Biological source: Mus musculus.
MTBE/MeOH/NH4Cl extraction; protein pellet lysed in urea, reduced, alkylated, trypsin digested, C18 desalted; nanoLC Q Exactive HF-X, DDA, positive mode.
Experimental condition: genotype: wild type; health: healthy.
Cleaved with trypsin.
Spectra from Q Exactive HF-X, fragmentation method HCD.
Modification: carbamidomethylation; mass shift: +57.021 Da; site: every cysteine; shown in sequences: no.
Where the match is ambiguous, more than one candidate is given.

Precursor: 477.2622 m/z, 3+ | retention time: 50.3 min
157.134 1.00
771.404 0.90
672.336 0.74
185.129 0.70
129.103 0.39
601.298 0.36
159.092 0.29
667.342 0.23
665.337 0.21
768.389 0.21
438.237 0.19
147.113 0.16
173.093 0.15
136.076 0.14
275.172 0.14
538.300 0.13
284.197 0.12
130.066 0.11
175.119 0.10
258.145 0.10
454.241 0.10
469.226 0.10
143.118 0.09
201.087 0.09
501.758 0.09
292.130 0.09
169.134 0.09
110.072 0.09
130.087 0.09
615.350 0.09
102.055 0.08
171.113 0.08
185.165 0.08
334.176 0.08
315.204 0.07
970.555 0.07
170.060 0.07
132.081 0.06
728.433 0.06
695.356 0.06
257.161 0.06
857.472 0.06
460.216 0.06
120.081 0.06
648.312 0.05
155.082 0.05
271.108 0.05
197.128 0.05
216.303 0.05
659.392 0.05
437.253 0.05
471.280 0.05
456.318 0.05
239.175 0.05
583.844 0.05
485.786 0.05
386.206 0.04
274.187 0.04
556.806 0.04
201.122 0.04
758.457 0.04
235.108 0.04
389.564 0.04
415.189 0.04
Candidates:
1. AEVEDKVYVHLK [good]
Formula: C65H104N16O20
Cleavages seen: 4 of 11
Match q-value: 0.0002
Species: Mus musculus
Annotation:
- 102.06: E immonium
- 110.07: H immonium
- 129.10: y1-H2O
- 130.09: y1-NH3
- 136.08: Y immonium
- 147.11: y1
- 173.09: a2
- 201.09: b2
- 556.81: y9-H2O^2
- 615.35: y10^2
- 659.39: y5
- 758.46: y6
Looks chimeric with: WTETYVR/2 at m/z 477.74, with y1 175.12, y2 274.19, y3 437.25, y4 538.30, y5 667.34, y6 768.39